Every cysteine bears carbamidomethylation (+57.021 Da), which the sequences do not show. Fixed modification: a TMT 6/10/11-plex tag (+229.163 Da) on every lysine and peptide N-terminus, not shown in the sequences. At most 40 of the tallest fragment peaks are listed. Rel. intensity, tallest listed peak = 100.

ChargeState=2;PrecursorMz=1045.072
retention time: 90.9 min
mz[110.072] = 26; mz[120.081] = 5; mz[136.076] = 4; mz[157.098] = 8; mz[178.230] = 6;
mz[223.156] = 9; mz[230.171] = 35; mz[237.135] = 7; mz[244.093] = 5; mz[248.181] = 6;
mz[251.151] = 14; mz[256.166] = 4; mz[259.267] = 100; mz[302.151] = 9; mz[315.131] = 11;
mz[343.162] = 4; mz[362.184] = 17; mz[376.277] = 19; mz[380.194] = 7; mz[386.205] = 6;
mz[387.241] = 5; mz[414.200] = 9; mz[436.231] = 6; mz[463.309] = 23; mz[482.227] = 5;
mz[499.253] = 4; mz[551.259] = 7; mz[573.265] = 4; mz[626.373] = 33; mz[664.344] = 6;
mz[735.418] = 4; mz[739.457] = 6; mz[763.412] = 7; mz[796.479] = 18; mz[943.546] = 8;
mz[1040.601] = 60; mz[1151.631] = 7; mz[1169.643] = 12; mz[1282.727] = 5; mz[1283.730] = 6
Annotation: 376.277 -> y1+ +K, 120.081 -> imm. F, 136.076 -> imm. Y, 230.171 -> intact tag
Proposed peptides:
#1 VTQLFVEM[+15.9949]VEEYK 0.60
#2 YEERQGGYTRIMK 0.05
#3 other 0.35

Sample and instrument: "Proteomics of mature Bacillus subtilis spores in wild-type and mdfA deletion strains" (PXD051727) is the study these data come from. organism=Bacillus subtilis PY79. The sample: strain: PY79; material: mature spores; extract: high pH reversed-phase peptide fraction; fraction: 4. Digestion was done with trypsin. Acquisition was done on Orbitrap Fusion.